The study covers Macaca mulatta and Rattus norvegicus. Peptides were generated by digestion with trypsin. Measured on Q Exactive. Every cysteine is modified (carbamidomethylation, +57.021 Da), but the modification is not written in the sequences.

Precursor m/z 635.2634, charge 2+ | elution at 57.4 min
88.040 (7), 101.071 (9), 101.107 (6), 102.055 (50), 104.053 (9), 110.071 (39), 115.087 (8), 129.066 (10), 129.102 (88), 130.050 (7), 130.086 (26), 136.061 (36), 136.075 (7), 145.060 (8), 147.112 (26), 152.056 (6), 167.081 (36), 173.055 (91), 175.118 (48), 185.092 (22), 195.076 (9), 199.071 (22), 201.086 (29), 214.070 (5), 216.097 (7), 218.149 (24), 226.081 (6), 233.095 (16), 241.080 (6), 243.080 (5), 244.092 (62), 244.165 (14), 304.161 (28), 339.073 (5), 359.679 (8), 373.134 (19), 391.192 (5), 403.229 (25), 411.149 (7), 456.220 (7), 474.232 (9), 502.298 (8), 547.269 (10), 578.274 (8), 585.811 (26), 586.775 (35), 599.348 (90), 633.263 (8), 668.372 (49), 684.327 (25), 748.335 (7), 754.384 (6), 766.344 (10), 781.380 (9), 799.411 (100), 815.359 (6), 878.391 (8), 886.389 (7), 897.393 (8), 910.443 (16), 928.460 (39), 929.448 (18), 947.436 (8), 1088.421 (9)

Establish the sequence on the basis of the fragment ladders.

Neutral mass 1268.512 Da (precursor m/z 635.2634, 2+).

With water plus a proton (19.018) as the starting point, the y ladder from the C-terminus reads:
y1 175.118: +156.100 = R
y2 304.161: +129.043 = E
y3 403.229: +99.068 = V
y4 502.298: +99.069 = V
y5 599.348: +97.050 = P
y6 766.344: +166.996 = S(+79.97)
y7 897.393: +131.049 = M
Taking the last y ion from MH+ leaves 372.13 = a gap, not read here

b ions, from the N-terminus, starting at a proton (1.007):
b2 173.055: +172.048 = a gap (could be D + G, in either order)
b3 244.092: +71.037 = A
b4 373.134: +129.042 = E

From these steps alone: [172.048 Da]AEMS[+79.9663]PVVER.

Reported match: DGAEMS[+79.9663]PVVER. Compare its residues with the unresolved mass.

172.048 Da is DG, whose residues add up to 172.048.
Peptide mass: 1268.511 Da (calculated).

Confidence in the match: 0.99
Matched peaks:
- 799.411: y7-98
- 173.055: b2
- 599.348: y5
- 244.092: b3
- 102.055: immonium E
- 668.372: y6-98
- 175.118: y1
- 928.460: y8-98
- 201.086: internal-AE
- 304.161: y2
- 403.229: y3
- 373.134: b4
- 766.344: y6
- 129.066: internal-GA
- 104.053: immonium M
- 101.071: internal-GA-28
- 897.393: y7
- 502.298: y4
- 145.060: a2
- 748.335: y6-18
- 216.097: a3
- 88.040: a1
- 226.081: b3-18